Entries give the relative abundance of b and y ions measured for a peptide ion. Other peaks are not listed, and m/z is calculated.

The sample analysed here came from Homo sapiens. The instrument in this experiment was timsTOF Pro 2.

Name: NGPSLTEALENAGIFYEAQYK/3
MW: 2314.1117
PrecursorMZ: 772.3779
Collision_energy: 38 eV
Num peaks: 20
310.176 274 y2
469.241 245 b5
509.272 243 y4
559.779 465 y9²⁺
570.288 123 b6
638.314 380 y5
699.331 268 b7
770.368 151 b8
773.383 146 y13²⁺
801.378 999 y6
883.452 80 b9
948.446 445 y7
1012.495 126 b10
1061.530 180 y8
1118.552 66 y9
1189.589 91 y10
1197.575 26 b12
1303.632 265 y11
1432.674 154 y12
1545.758 180 y13

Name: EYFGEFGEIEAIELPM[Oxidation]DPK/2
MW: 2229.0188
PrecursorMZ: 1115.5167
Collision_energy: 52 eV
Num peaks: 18
244.166 953 y2
359.193 614 y3
497.203 640 b4
603.281 673 y5
626.246 633 b5
716.365 516 y6
773.314 862 b6
830.336 849 b7
845.407 771 y7
958.491 999 y8
959.378 131 b8
1029.529 614 y9
1072.462 979 b9
1158.571 359 y10
1201.505 620 b10
1271.655 594 y11
1457.719 575 y13
1604.788 477 y14

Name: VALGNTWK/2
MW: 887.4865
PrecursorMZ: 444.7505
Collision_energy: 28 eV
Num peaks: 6
333.192 676 y2
434.240 426 y3
548.283 646 y4
605.304 999 y5
718.388 696 y6
789.425 588 y7

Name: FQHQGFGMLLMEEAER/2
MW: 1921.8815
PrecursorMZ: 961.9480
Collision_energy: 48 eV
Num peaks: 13
413.193 368 b3
504.241 408 y4
541.252 711 b4
598.273 999 b5
633.284 328 y5
745.342 815 b6
764.324 209 y6
877.408 313 y7
990.492 263 y8
1121.533 467 y9
1178.554 412 y10
1325.623 432 y11
1382.644 412 y12

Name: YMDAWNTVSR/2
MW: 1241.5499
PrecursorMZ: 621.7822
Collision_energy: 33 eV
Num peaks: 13
262.151 161 y2
295.111 262 b2
410.138 526 b3
462.267 119 y4
481.175 181 b4
576.310 758 y5
667.254 124 b5
762.389 851 y6
781.297 127 b6
833.426 588 y7
882.345 178 b7
948.453 999 y8
1079.494 318 y9

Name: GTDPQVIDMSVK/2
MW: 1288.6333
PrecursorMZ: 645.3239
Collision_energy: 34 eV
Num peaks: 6
464.254 676 y4
579.281 681 y5
692.365 999 y6
791.433 540 y7
919.492 488 y8
1016.544 588 y9

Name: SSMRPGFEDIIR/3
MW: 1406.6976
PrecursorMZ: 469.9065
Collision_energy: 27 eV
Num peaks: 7
462.213 854 b4
616.287 437 b6
617.324 602 y10²⁺
645.357 999 y5
660.840 741 y11²⁺
849.446 622 y7
946.499 715 y8

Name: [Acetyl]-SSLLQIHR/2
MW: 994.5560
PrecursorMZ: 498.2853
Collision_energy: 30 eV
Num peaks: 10
217.082 157 b2
312.178 113 y2
330.166 122 b3
425.262 180 y3
443.250 96 b4
553.320 994 y4
571.309 107 b5
666.405 999 y5
684.393 68 b6
779.489 372 y6